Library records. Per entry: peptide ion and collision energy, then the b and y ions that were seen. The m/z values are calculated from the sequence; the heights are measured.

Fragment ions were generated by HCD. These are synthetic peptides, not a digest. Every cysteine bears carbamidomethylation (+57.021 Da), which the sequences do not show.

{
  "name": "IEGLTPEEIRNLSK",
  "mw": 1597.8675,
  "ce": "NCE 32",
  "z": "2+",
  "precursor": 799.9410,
  "mz": [147.113,234.145,243.134,300.155,347.229,413.239,461.272,514.287,543.301,593.825,617.373,650.367,678.878,730.457,743.399,859.500,869.425,988.542,1085.595,1186.643,1252.653,1299.727,1356.748,1365.737,1452.769],
  "int": [3,5,16,32,1,5,1,6,18,14,4,1,15,7,9,5,1,4,100,24,1,2,10,2,1],
  "annotation": ["y1","y2","b2","b3","y3","b4","y4","b5","y9^2","y10^2","y5","y11^2","y12^2","y6","y13^2","y7","b8","y8","y9","y10","b11","y11","y12","b12","b13"]
}

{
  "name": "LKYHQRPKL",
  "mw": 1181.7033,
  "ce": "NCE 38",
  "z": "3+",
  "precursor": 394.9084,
  "mz": [132.102,242.186,260.197,357.250,389.738,471.269,513.351,535.317,641.409,778.468,941.532],
  "int": [10,4,8,16,79,10,25,4,100,64,27],
  "annotation": ["y1","b2","y2","y3","y6^2","y7^2","y4","y8^2","y5","y6","y7"]
}

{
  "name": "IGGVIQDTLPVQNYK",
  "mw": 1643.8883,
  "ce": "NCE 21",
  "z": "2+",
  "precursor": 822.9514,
  "mz": [147.113,171.113,228.134,310.176,327.203,424.219,440.287,552.278,568.345,603.312,651.346,659.854,683.372,709.388,737.899,748.399,766.409,784.420,861.483,897.504,962.531,1077.557,1093.625,1205.616,1221.684,1318.700,1335.727,1498.790],
  "int": [4,1,4,6,39,11,23,12,16,3,3,10,12,1,5,100,12,15,18,41,18,31,7,39,5,24,4,3],
  "annotation": ["y1","b2","b3","y2","b4","y3","b5","y4","b6","y10^2","y5","y11^2","b7","y12^2","y13^2","y6","y14^2","b8","y7","b9","y8","y9","b11","y10","b12","y11","b13","b14"]
}

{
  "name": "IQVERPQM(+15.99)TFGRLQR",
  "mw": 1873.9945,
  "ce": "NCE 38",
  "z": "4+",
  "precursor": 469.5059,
  "mz": [175.119,242.150,303.178,315.196,388.730,416.262,417.221,439.254,469.254,470.261,512.268,512.771,545.291,576.801,587.977,625.327,730.377],
  "int": [91,49,13,7,78,19,10,29,30,5,25,4,100,9,37,29,3],
  "annotation": ["y1","b2","y2","y5^2","y6^2","y3","y10^3","y7^2","y11^3","b4","y12^3","y8^2","y13^3","y9^2","y14^3","y10^2","b12^2"]
}

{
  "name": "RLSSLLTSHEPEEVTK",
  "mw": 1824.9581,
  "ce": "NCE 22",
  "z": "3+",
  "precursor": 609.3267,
  "mz": [147.113,248.160,484.738,498.285,528.254,557.341,562.807,675.854,702.367,740.376,789.910,831.409,840.434,858.504,968.468],
  "int": [16,20,17,21,8,7,100,9,64,22,28,31,19,7,5],
  "annotation": ["y1","y2","y8^2","b9^2","y9^2","b5","b10^2","b12^2","y6","b13^2","b14^2","y7","b15^2","b8","y8"]
}

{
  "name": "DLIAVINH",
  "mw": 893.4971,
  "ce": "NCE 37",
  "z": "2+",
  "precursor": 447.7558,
  "mz": [156.077,229.118,270.120,342.202,383.204,413.239,482.272,512.308,553.309,666.393],
  "int": [100,68,94,11,37,3,20,1,36,6],
  "annotation": ["y1","b2","y2","b3","y3","b4","y4","b5","y5","y6"]
}

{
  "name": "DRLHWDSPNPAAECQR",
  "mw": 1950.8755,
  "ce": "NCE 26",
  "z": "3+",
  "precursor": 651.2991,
  "mz": [175.119,272.135,303.178,354.682,385.219,412.196,416.193,455.712,463.208,473.214,504.238,521.740,522.278,561.260,565.256,592.251,609.786,645.305,663.288,680.823,708.358,715.810,734.325,745.345,784.339,823.385,831.378,910.417,945.421,1042.474,1121.512,1129.505,1244.532],
  "int": [2,1,1,4,1,18,76,32,7,1,12,31,21,98,9,15,13,45,52,10,5,5,16,1,1,18,100,35,11,11,31,6,2],
  "annotation": ["y1","b2","y2","b5^2","b3","b6^2","y7^2","b7^2","y3","y8^2","b8^2","y9^2","b4","b9^2","y10^2","y4","b10^2","b11^2","y5","b12^2","b5","y12^2","y6","b13^2","y13^2","b6","y7","b7","y8","y9","b9","y10","y11"]
}

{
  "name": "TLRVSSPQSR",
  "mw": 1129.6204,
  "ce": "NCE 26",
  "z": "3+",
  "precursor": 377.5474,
  "mz": [175.119,186.124,195.608,215.139,235.658,244.135,262.151,279.174,287.651,322.690,371.240,390.210,458.752,470.309,487.262,515.294,557.341,574.294,644.373,661.326,760.395],
  "int": [9,1,1,7,2,100,32,4,4,1,10,50,35,8,100,27,21,10,58,4,1],
  "annotation": ["y1","b3^2","y3^2","b2","b4^2","y4^2","y2","b5^2","y5^2","b6^2","b3","y3","y8^2","b4","y4","y9^2","b5","y5","b6","y6","y7"]
}

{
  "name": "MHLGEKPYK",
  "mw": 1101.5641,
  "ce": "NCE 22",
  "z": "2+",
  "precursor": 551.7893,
  "mz": [147.113,269.107,310.176,382.191,407.229,439.212,478.737,486.269,535.324,568.255,664.366,696.350,721.388,834.472,956.466,971.531],
  "int": [6,100,2,50,13,2,5,46,14,11,3,8,53,95,7,8],
  "annotation": ["y1","b2","y2","b3","y3","b4","b8^2","y8^2","y4","b5","y5","b6","y6","y7","b8","y8"]
}